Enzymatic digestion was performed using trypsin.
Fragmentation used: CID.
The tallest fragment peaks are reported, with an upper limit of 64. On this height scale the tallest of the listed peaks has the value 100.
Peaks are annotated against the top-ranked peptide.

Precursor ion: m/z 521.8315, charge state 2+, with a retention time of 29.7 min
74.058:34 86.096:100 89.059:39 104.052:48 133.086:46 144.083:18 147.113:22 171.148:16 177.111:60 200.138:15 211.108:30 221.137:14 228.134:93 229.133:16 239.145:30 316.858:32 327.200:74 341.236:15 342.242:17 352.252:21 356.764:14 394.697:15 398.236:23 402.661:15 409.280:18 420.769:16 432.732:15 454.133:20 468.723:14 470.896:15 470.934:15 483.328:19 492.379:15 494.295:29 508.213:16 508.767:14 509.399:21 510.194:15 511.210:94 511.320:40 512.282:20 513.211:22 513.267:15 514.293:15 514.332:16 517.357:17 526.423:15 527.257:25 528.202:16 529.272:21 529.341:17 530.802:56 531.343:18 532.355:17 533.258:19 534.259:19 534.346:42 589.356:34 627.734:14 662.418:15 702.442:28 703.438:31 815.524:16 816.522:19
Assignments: 86.096 [Imm-L/I] | 147.113 [y1+] | 200.138 [a2+] | 211.108 [b2-NH3+] | 228.134 [b2+] | 589.356 [y5+] | 702.442 [y6+] | 815.524 [y7+]
Leading candidate: LNILELSLK (probable, 95%)
Molecular formula: C48H87N11O14; Calculated mass: 1041.6434 Da; Mass error: +4.8 ppm; Matched intensity: 20%; Bonds covered: 4 of 8; Measured neutral mass: 1041.648 Da; Peptide ends: one end was not made by the enzyme; Order taken from the database: L1-N2, E5-L8